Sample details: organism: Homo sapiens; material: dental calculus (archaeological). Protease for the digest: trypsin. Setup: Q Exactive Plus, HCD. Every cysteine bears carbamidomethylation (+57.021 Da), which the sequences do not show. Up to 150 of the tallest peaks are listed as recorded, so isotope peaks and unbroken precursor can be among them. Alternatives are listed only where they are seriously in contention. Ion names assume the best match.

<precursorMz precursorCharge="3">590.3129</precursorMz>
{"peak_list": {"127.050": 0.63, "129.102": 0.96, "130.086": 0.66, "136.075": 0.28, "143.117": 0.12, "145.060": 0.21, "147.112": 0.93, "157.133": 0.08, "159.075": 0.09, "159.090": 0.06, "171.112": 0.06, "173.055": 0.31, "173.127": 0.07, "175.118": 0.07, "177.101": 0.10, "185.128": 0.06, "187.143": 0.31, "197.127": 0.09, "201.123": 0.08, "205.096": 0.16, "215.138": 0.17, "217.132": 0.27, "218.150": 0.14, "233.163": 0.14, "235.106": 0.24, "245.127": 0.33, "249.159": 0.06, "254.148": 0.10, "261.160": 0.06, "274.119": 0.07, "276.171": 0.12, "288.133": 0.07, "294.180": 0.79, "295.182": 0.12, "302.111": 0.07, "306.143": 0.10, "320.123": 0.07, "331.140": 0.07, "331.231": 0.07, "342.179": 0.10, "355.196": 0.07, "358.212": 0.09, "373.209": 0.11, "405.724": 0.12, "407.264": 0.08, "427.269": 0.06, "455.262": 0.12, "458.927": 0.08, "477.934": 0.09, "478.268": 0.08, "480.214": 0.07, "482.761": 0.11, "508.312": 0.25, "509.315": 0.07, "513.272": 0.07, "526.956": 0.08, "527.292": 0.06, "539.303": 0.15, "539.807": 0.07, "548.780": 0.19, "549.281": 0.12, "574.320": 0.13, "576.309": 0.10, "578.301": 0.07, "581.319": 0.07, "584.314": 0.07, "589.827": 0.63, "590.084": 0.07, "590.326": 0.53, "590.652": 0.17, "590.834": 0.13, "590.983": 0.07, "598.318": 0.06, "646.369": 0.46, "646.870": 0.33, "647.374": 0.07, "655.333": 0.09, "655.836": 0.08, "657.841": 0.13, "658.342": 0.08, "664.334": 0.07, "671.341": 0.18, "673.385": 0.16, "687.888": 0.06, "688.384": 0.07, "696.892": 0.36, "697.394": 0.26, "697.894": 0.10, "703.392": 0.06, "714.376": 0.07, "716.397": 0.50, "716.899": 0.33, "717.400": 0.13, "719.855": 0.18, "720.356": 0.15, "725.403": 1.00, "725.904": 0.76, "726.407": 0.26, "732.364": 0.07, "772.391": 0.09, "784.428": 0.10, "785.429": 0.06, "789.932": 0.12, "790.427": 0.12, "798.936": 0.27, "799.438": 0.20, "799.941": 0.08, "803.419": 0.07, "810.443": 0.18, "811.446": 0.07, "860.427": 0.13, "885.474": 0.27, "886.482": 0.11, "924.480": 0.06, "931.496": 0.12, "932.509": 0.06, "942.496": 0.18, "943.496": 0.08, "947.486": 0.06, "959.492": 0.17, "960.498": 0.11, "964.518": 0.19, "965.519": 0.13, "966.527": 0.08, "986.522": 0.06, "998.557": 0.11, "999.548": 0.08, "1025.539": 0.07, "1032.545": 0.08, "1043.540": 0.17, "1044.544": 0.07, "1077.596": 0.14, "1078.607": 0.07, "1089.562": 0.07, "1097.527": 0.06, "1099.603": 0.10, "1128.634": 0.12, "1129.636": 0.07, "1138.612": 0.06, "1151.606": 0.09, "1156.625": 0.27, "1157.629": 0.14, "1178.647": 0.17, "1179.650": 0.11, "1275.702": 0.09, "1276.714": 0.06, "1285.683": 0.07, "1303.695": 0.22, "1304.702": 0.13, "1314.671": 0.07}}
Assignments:
147.112  y1 +K
218.150  y2 +A
331.231  y3 +L
574.320  y5 +NE
673.385  y6 +V
810.443  y7 +H
405.724  y7^2
1151.606  y12
576.309  y12^2
1314.671  y13 +Y
657.841  y13^2
714.376  y14^2 +I
342.179  b3 +PPF
455.262  b4 +I
732.364  b7 +YGG
860.427  b9 +AG
959.492  b10 +V
548.780  b11^2 +H
598.318  b12^2 +V
655.333  b13^2 +N
719.855  b14^2 +E
129.102  y1-H2O
130.086  y1-NH3
201.123  y2-NH3
177.101  b2-H2O
427.269  a4
931.496  a10
584.314  prec-H2O^3
358.212  PFI internal
480.214  HVNE internal
136.075  imm. Y
549.281  b11^2 iso1
655.836  b13^2 iso1
658.342  y13^2 iso1
720.356  b14^2 iso1
811.446  y7 iso1
960.498  b10 iso1
Rank 1: PPFIYGGAGVHVNELAK (high)
Modifications: none
Calculated monoisotopic mass: 1767.9308 Da
Mass error: -7.9 ppm
Backbone bonds with an ion: 12 of 16
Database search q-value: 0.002
Cleavage: one end was not made by the enzyme
Order taken from the database: P1-F3, A8-G9